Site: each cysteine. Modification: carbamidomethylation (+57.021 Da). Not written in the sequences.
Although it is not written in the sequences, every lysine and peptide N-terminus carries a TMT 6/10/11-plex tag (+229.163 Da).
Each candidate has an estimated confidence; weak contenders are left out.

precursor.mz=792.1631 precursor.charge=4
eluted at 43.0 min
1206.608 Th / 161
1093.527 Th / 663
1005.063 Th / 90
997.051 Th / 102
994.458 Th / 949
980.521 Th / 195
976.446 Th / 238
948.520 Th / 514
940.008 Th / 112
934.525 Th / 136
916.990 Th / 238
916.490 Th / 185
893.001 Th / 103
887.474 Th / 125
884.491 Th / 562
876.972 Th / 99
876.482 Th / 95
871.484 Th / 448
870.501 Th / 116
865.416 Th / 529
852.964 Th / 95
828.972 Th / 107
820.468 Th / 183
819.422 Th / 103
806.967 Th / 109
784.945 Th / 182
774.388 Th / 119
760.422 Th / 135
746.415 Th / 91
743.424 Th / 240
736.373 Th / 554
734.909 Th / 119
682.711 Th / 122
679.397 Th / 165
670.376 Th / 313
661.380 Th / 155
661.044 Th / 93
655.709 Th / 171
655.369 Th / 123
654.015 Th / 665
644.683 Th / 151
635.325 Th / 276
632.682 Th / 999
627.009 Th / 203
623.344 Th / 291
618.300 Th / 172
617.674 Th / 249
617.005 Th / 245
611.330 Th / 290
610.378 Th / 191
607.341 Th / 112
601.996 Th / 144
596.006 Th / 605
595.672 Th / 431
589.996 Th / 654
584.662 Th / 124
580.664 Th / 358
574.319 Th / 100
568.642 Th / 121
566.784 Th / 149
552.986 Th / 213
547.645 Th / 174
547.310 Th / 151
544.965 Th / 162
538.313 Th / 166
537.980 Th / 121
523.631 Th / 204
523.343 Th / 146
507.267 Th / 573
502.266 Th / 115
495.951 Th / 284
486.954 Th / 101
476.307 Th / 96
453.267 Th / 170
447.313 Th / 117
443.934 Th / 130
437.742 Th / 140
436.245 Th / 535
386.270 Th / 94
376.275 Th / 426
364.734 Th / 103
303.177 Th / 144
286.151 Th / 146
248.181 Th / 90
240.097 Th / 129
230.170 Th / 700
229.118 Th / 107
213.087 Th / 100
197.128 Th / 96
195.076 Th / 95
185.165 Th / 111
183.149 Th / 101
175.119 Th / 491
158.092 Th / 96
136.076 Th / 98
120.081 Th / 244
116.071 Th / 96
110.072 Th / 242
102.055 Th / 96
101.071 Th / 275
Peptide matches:
1. RLQEDKEQM(+15.99)AQQLVEETQGFQR: 99%
PTMs: oxidation on M9; Formula: C128[13C]8H223N37[15N]2O45S; Monoisotopic mass: 3164.6290 Da; Matched intensity: 44%; Cleavages seen: 16 of 21; Source protein: Plectin (Plec, Q9QXS1); Organism: Mus musculus; Order taken from the database: L2-D5, K6-E7, G19-F20
Fragment ions:
mz,ion
994.458,y8
230.170,whole tag
654.015,b12(3+)
1093.527,y9
507.267,y4
736.373,y6
436.245,b5(2+)
865.416,y7
175.119,y1
871.484,b5
611.330,b11(3+)
495.951,b8(3+)
635.325,y5
101.071,Imm-Q
120.081,Imm-F
743.424,b8(2+)
976.446,y8-H2O
916.990,b11(2+)+i
980.521,b12(2+)
916.490,b11(2+)
618.300,y5-NH3
453.267,b7(3+)
679.397,b7(2+)
544.965,b9(3+)
1206.608,y10
286.151,y2-NH3
303.177,y2
568.642,b10(3+)
734.909,b8-NH3(2+)
102.055,Imm-E
158.092,y1-NH3
386.270,b1

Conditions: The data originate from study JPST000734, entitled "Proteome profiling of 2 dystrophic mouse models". Species of origin: Mus musculus. Sample conditions: strain: C57BL/6 background; material: tibialis anterior muscle; health: mixed: healthy and Duchenne muscular dystrophy models; multiplexed genotypes: wild type, mdx, mdx52 (3 mice each); fraction: IEF fraction 56. Proteins were cut into peptides with trypsin. Acquisition: HCD on Q Exactive.